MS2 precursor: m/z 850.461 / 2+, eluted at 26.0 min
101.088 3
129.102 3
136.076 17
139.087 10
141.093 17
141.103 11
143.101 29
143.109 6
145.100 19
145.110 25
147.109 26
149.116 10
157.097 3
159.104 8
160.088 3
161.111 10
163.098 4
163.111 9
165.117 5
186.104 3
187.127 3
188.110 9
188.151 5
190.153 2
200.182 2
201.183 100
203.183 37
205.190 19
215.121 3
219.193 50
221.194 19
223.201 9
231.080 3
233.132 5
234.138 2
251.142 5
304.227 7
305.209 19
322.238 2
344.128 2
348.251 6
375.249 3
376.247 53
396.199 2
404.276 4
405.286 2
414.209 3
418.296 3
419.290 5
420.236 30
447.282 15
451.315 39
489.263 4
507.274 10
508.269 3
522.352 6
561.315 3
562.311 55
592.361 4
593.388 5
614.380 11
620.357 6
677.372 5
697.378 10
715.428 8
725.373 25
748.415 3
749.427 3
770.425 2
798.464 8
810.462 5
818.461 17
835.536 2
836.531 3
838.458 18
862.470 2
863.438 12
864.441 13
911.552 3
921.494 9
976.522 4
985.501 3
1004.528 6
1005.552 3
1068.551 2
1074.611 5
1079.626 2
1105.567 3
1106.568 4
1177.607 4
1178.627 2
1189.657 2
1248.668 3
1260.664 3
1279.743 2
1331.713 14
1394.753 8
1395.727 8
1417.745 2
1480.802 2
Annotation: 451.315 y1 +K[iTRAQ8plex] | 614.380 y2 +Y | 715.428 y3 +T | 862.470 y4 +M[Oxidation] | 376.247 b1 +[iTRAQ8plex]-A | 447.282 b2 +A | 562.311 b3 +D | 725.373 b4 +Y | 838.458 b5 +L | 985.501 b6 +M[Oxidation] | 798.464 y4-CH4SO | 911.552 y5-CH4SO | 1074.611 y6-CH4SO | 1260.664 y8-CH4SO | 921.494 b6-CH4SO | 348.251 a1 | 419.290 a2 | 697.378 a4 | 810.462 a5 | 818.461 precursor-CH4SO^2+ | 136.076 Imm-Y | 305.209 tag ion
Matches: {"[iTRAQ8plex]-AADYLM[Oxidation]TYK[iTRAQ8plex]": "confident, 99%"}
Mods: an iTRAQ 8-plex tag on the N-terminus, oxidation on M6 and an iTRAQ 8-plex tag on K9 | Calculated monoisotopic mass: 1698.9112 Da | Bonds covered: 8 of 8 | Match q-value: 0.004 | Protein: Glutamine synthetase (glnA, B0JXC2) | Protein positions: 234-242 | Species: Microcystis aeruginosa | Precursor neutral mass: 1698.907 Da | Order not shown by the fragments: none

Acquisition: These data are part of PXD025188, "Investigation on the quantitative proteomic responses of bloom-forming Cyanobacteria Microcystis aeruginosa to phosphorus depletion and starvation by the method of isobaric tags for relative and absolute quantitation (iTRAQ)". Species: Microcystis aeruginosa. Conditions of this sample: strain: FACHB-905; material: cells; medium: BG-11 with varied phosphorus; time: 7 days; mixed conditions: phosphorus 5.4 mg/L (2 replicates), 0.054 mg/L (3 replicates), 0 mg/L (3 replicates); fraction: SCX fraction 6. Proteolysis was carried out with trypsin. The instrument was Q Exactive HF, and the fragmentation method was HCD.